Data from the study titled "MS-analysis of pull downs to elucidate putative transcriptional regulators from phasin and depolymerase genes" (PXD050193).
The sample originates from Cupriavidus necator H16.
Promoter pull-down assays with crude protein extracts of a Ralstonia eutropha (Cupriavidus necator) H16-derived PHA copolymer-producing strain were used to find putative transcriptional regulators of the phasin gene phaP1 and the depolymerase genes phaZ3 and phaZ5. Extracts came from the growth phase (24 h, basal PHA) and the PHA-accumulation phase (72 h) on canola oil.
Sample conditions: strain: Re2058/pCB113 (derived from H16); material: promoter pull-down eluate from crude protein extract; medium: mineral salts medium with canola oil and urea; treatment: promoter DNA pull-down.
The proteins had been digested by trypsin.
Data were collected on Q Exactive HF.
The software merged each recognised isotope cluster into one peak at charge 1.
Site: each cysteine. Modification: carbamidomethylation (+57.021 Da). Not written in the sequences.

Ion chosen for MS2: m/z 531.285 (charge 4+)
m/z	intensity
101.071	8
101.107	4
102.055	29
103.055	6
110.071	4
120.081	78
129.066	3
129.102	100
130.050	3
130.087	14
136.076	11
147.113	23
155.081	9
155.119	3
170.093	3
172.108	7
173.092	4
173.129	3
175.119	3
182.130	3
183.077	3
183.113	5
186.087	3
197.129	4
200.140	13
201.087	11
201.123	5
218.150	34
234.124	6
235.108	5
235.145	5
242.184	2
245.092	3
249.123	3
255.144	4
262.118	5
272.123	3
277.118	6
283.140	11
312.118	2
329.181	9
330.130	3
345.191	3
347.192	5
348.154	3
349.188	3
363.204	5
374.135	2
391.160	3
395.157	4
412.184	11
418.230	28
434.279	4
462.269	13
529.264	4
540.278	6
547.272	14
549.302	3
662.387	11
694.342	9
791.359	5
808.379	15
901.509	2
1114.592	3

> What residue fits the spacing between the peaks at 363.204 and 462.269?
It works out to 99.065, which fits valine (V) (residue mass 99.068).

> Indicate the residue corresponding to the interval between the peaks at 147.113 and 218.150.
The difference is 71.037, which corresponds to alanine (A), residue mass 71.037.

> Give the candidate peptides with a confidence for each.
KAYVSLKPGQEINFEAEAK
Estimated probability: 0.99

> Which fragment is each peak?
129.102  y1-H2O
120.081  imm(F)
218.150  y2
102.055  imm(E)
418.230  y4
147.113  y1
808.379  y7
130.087  y1-NH3
547.272  y5
462.269  b4
200.140  b2
283.140  internal PGQ
662.387  b6
201.087  internal EA
136.076  imm(Y)
412.184  internal PGQE
694.342  y6
155.081  internal PG
329.181  y3-H2O
101.071  imm(Q)
234.124  internal NF-CO
277.118  internal FE
235.108  internal AY
183.113  b2-NH3
363.204  b3
262.118  internal NF
201.123  y2-NH3
347.192  y3
791.359  y7-NH3
434.279  a4
101.107  a1
173.092  internal EA-CO
529.264  y5-H2O
549.302  b5
183.077  internal EA-H2O
249.123  internal FE-CO
182.130  b2-H2O
272.123  internal AEA
330.130  internal EAE
391.160  internal NFE
345.191  b3-H2O
186.087  internal GQ
348.154  internal FEA
312.118  internal EAE-H2O
242.184  internal LK

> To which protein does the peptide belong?
Large ribosomal subunit protein uL23 (rplW, Q0K621), residues 86 to 104.

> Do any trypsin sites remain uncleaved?
Count: 1. Location: after K1.

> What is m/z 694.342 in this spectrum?
m/z 694.342: y6, the last 6 residues (FEAEAK), charge 1+.

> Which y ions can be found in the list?
y1, y2, y3, y4, y5, y6 and y7.